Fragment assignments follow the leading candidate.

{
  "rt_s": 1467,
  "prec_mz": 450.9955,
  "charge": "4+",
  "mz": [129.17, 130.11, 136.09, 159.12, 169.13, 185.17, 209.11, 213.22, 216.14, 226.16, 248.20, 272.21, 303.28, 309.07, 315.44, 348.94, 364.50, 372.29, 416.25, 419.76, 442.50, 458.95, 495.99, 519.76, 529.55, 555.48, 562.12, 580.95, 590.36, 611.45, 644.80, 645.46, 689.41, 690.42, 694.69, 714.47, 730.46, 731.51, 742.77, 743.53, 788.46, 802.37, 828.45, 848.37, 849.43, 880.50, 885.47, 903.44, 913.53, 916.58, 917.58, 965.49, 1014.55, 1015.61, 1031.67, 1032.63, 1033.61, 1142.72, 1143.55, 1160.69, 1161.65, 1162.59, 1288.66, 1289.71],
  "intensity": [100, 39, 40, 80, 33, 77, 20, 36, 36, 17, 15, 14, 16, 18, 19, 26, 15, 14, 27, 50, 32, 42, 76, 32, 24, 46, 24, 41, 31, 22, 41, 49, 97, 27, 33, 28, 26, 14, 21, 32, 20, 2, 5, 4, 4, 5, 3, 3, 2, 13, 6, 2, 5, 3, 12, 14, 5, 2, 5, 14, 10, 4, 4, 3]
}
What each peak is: {"y2": 248.20, "y5++": 309.07, "y6": 730.46, "y7": 916.58, "y7++": 458.95, "y8": 1031.67, "y9": 1160.69, "y9++": 580.95, "y10": 1288.66, "y10++": 644.80, "y11++": 694.69, "y12++": 742.77, "y12+++": 495.99, "y13+++": 529.55, "b2": 216.14, "b8": 885.47, "y1-H2O": 129.17, "y8-NH3": 1014.55, "y9-H2O": 1142.72, "y9-NH3": 1143.55, "Imm-W": 159.12, "y6 isotope": 731.51, "y7 isotope": 917.58, "y8-NH3 isotope": 1015.61, "y9 isotope": 1161.65, "y10 isotope": 1289.71}
Shortlist: {"TNTPVKEDWNVRITK": "99%"}
Elemental formula: C79H129N23O25 | Mass error: -0.1 ppm | Share of listed intensity explained: 41% | Protein: General transcription factor II-I (Gtf2i, Q9ESZ8) | Neutral mass: 1799.953 Da

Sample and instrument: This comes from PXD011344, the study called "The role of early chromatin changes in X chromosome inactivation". The specimen is from Mus musculus. Recorded for this sample: strain: TX1072 female embryonic stem cell line or derived clone; material: embryonic stem cell nuclear extract; extract: anti-FLAG immunoprecipitation, on-bead digest. The proteins were cleaved with trypsin. Setup: Orbitrap Fusion, HCD. MS2 resolution: low (0.5 m/z tolerance).